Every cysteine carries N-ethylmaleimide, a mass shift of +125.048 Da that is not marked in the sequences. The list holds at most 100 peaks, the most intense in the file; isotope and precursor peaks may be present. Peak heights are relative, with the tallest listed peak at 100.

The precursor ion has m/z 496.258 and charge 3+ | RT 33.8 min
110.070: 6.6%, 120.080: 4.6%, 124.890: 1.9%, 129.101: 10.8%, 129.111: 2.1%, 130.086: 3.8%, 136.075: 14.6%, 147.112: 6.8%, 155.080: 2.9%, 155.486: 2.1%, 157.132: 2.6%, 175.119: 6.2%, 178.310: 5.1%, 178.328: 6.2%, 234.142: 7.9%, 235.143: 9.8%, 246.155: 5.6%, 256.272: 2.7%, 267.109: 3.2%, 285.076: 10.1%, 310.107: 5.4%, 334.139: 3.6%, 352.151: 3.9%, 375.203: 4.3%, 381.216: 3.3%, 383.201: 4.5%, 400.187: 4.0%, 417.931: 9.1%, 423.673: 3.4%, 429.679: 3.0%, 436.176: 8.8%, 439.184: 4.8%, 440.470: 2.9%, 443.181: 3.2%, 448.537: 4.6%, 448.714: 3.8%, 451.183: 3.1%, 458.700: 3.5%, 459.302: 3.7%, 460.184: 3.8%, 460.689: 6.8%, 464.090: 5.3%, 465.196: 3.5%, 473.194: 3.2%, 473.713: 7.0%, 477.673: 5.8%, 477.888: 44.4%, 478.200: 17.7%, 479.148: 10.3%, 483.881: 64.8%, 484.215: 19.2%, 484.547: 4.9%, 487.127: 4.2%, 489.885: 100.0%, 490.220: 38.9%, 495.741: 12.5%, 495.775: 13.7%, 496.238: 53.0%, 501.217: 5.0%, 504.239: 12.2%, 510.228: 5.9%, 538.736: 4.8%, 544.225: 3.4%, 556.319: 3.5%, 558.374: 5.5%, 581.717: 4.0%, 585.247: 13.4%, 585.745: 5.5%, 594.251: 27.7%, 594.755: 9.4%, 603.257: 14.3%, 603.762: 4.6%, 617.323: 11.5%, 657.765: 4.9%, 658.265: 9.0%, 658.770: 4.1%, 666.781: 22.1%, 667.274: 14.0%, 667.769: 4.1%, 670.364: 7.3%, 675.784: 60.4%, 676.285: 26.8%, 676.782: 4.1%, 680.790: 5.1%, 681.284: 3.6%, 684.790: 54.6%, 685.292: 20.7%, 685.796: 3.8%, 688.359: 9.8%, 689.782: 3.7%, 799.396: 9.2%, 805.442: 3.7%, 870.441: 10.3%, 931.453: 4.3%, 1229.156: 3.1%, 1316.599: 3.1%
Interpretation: RAQSLGGEALEEAR, probability 0.90
Mods: none
Theoretical neutral mass: 1485.7536 Da
Explained intensity: 8%
Bonds covered: 8 of 13
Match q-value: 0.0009
Measured neutral mass: 1485.752 Da
Annotation: y1 = 175.12, y2 = 246.16, y3 = 375.20, y4 = 504.24, b5 = 556.32, y5 = 617.32, b7 = 670.36, y6 = 688.36, b8 = 799.40, b9 = 870.44, y9 = 931.45

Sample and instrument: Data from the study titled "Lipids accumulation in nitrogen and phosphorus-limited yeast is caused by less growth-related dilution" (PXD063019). Species listed for the study: Yarrowia lipolytica and Rhodotorula toruloides. Recorded for this sample: strain: IFO0880; material: cells; method: label-free data-dependent acquisition, Orbitrap Fusion Lumos. The peptides come from proteins digested with trypsin. MS2 fragmentation method: HCD.